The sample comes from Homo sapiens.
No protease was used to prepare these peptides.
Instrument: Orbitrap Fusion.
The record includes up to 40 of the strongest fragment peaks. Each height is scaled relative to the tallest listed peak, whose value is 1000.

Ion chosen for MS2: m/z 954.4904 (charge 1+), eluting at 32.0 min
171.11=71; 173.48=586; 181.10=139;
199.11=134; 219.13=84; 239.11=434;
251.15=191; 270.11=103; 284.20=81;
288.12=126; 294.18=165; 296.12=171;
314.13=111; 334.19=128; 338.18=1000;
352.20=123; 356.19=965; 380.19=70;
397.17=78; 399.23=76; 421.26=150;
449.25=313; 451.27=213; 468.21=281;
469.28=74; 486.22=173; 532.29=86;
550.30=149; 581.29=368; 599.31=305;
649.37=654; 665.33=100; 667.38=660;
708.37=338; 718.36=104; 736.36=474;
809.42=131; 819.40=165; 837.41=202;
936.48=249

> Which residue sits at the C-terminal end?
Valine, V.

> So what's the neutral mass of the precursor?
Mass (neutral) 953.483 Da, computed as (m/z − 1.00728) × 1.

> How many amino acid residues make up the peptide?
The peptide is 9 residues long.

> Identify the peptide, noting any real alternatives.
ATDPTIHTV
Probability: 99%

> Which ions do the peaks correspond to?
171.11 (int(PT-CO)); 181.10 (int(PT-H2O)); 199.11 (int(PT)); 219.13 (y2); 239.11 (int(HT)); 251.15 (int(IH)); 288.12 (b3); 296.12 (int(TDP-H2O)); 314.13 (int(TDP)); 334.19 (int(TIH-H2O)); 338.18 (y3-H2O); 352.20 (int(TIH)); 356.19 (y3); 449.25 (int(PTIH)); 451.27 (y4-H2O); 468.21 (b5-H2O); 469.28 (y4); 486.22 (b5); 550.30 (int(PTIHT)); 581.29 (b6-H2O); 599.31 (b6); 649.37 (y6-H2O); 667.38 (y6); 708.37 (a7); 718.36 (b7-H2O); 736.36 (b7); 809.42 (a8); 819.40 (b8-H2O); 837.41 (b8); 936.48 (parent-H2O)